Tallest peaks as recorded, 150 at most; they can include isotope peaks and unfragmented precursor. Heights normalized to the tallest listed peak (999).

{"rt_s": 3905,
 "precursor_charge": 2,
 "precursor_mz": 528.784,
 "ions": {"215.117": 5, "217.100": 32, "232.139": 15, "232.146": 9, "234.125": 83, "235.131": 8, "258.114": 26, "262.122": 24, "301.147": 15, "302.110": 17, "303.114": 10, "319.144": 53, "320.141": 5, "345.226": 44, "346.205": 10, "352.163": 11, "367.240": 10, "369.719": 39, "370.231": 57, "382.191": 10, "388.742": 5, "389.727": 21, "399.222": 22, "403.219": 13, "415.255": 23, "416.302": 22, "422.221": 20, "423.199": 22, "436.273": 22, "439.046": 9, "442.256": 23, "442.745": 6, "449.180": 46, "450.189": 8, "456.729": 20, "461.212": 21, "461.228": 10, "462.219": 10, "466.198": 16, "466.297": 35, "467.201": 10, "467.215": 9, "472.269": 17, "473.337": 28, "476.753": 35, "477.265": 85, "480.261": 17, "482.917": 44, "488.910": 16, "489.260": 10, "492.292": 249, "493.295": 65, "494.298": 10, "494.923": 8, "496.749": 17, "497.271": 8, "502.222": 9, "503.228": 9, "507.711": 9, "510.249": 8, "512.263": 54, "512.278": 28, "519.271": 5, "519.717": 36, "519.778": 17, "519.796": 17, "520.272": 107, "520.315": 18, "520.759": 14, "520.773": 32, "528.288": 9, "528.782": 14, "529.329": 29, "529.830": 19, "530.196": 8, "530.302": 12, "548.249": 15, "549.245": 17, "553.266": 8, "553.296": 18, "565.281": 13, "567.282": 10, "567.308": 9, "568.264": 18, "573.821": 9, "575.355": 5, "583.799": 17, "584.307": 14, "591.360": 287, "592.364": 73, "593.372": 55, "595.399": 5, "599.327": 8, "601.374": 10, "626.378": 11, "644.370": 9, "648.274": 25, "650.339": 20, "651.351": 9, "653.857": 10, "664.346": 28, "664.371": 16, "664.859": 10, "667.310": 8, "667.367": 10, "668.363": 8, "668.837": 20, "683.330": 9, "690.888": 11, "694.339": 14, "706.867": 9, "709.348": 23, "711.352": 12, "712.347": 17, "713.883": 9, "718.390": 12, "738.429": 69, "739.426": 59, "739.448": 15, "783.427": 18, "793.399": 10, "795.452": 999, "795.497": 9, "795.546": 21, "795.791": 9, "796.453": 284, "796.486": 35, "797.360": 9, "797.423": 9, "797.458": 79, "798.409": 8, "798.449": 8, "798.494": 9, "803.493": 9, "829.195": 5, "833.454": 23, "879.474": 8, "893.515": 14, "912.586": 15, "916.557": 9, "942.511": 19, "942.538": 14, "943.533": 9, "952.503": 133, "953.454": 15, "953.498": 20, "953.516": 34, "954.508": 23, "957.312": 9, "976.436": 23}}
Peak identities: 215.117 -> y2-NH3; 232.139 -> y2; 234.125 -> a2; 235.131 -> a2 13C; 262.122 -> b2; 302.110 -> b3-NH3; 319.144 -> b3; 345.226 -> y3; 352.163 -> int(FGF); 369.719 -> y6(2+); 449.180 -> b4-NH3; 492.292 -> y4; 493.295 -> y4 13C; 494.298 -> y4 13C2; 519.778 -> precursor-H2O(2+); 520.272 -> precursor-NH3(2+); 520.773 -> precursor-NH3(2+) 13C; 528.782 -> precursor(2+); 548.249 -> b5-NH3; 565.281 -> b5; 591.360 -> y5; 592.364 -> y5 13C; 593.372 -> y5 13C2; 694.339 -> b6-H2O; 712.347 -> b6; 738.429 -> y6; 739.426 -> y6 13C; 795.452 -> y7; 942.511 -> y8
Peptide: NFGFVFLGR
Conf.: 0.99
Also possible: n/a
Elemental formula: C52H73N13O11
Monoisotopic mass: 1055.5553 Da
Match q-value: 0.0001
Protein match: Phospholipid-transporting ATPase (ATP8B1, E1BPC3)
Species: Bos taurus
Stretches of unproven order: G8-R9

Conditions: The sample under study is from Bos taurus. The study examines the gut microbiome of a herd of rewilded cattle foraging on forest plants, grasses and seaweeds, using metagenomics, metaproteomics and plant DNA sequencing. Faecal samples from one collection period were analysed by metaproteomics to see which forages are digested and how microbial functions look. Experimental condition: material: feces; setting: rewilded free-ranging herd, forest and coastal foraging; extract: microbial cell protein, in-gel tryptic digest. Digestion was done with trypsin. The peptides were measured on timsTOF Pro.